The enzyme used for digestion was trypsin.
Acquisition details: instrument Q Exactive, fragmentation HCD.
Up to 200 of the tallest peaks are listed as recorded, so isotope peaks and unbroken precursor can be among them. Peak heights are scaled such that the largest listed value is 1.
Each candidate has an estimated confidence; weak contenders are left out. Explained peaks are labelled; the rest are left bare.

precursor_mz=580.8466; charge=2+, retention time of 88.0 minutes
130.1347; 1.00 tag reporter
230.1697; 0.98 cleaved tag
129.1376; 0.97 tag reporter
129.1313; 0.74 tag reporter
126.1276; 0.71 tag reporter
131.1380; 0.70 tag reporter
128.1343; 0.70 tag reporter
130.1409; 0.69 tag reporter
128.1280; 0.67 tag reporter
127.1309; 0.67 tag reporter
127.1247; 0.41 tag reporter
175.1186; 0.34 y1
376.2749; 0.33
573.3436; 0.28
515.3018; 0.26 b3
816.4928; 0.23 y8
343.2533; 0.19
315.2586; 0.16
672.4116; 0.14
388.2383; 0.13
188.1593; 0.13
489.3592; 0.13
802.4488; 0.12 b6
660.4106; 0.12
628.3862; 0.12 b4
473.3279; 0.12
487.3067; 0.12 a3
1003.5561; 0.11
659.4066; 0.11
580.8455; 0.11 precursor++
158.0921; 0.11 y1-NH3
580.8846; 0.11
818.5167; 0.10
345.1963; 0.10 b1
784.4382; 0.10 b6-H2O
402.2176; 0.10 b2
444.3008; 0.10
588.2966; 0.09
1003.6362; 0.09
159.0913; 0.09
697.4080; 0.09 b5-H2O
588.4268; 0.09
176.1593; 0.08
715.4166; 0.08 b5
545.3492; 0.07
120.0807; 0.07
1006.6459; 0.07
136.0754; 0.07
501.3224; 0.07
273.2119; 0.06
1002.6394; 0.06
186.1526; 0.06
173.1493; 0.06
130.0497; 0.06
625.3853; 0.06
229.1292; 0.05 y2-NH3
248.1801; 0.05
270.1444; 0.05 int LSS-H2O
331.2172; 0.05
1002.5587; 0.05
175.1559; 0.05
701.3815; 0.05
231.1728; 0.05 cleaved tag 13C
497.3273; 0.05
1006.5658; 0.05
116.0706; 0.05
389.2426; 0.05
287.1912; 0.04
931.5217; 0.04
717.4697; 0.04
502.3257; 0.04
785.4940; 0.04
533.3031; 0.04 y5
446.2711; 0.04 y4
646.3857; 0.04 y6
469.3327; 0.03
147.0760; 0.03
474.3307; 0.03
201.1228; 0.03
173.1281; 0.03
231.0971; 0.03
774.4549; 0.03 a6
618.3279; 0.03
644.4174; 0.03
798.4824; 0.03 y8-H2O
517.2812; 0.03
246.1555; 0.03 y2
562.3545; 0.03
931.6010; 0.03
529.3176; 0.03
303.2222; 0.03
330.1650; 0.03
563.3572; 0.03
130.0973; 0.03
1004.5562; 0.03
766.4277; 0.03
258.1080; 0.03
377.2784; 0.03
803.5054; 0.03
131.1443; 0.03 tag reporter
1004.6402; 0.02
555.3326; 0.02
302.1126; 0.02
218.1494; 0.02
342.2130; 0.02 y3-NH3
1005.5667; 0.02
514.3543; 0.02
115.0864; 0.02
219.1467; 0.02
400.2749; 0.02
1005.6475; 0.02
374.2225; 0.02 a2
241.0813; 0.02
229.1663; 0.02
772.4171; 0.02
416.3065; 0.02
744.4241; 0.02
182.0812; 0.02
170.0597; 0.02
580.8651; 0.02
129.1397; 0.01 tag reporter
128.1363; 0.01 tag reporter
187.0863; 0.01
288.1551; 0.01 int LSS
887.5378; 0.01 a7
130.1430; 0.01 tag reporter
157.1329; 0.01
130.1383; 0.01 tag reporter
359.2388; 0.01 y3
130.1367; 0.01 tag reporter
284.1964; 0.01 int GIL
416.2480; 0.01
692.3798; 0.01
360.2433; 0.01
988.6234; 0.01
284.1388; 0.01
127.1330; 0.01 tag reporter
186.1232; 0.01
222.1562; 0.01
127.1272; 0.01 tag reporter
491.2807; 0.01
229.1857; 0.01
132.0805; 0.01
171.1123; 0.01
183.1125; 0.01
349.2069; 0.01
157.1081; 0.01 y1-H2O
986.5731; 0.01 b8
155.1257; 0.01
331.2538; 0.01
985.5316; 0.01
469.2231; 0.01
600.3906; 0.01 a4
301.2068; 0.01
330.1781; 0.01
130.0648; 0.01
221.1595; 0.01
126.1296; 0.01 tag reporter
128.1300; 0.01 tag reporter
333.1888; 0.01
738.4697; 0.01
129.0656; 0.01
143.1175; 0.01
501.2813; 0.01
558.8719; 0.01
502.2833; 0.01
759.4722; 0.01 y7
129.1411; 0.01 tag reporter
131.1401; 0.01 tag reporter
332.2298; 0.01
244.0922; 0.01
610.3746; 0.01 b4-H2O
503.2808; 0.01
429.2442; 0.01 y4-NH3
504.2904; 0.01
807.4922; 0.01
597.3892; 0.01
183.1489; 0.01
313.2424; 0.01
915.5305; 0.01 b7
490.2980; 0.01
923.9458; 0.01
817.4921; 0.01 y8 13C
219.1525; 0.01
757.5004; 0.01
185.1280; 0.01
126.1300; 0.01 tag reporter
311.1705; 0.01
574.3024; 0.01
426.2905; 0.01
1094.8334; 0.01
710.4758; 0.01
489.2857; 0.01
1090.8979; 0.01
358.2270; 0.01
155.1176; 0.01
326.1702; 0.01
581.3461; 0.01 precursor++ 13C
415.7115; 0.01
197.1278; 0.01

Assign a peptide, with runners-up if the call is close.
[TMT6plex]-DGILSSLAR [99%]

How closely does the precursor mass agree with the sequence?
Computed m/z 580.8455, giving +2.0 ppm error.

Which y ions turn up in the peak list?
y1, y2, y3, y4, y5, y6, y7 and y8.

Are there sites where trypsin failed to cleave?
No site was missed.